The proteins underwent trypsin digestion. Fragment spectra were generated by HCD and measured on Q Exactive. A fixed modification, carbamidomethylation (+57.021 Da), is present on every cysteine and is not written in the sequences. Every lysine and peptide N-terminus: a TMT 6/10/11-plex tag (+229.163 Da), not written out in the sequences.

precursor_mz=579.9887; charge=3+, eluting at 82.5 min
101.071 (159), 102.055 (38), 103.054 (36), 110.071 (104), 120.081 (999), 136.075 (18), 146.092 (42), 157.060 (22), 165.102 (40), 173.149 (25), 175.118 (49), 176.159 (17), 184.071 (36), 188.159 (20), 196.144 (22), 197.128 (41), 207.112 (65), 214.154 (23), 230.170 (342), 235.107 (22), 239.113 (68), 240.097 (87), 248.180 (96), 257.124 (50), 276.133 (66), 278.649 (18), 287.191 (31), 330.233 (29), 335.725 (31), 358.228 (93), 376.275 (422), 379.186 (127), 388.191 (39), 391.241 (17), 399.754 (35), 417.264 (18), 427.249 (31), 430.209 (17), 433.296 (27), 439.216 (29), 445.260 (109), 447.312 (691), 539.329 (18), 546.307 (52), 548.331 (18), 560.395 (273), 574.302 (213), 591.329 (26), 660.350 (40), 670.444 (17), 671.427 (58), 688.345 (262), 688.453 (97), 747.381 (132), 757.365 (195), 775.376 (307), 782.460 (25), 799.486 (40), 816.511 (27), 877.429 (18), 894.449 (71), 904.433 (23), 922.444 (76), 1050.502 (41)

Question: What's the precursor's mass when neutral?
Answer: 1736.944 Da, found by subtracting 1.00728 from the m/z and multiplying the difference by 3.

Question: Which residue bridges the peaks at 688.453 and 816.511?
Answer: For a gap of 128.058, the match is glutamine (Q), with residue mass 128.059.

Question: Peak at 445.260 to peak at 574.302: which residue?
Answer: A residue mass of 129.043, that of glutamate (E), matches the observed gap of 129.042.

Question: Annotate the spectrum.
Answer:
376.28: y(1)
447.31: y(2)
560.40: y(3)
688.45: y(4)
816.51: y(5)
287.19: b(1)
358.23: b(2)
445.26: b(3)
574.30: b(4)
688.35: b(5)
775.38: b(6)
922.44: b(7)
1050.50: b(8)
670.44: y(4)-H2O
671.43: y(4)-NH3
799.49: y(5)-NH3
427.25: b(3)-H2O
757.37: b(6)-H2O
904.43: b(7)-H2O
330.23: a(2)
417.26: a(3)
546.31: a(4)
660.35: a(5)
747.38: a(6)
894.45: a(7)
207.11: int(SF-CO)
235.11: int(SF)
257.12: int(QQ)
276.13: int(FQ)
101.07: immonium Q
102.06: immonium E
120.08: immonium F
230.17: whole tag

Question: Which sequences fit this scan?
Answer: GASENSFQQLAK
Confidence: 99%
Also possible: -

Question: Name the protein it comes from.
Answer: GTP-binding protein (Ifi47, Q61635), residues 11 to 22.

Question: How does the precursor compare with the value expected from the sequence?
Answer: Calculation gives m/z 579.9894, hence an error of -1.2 ppm.

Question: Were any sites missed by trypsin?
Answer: No site was missed.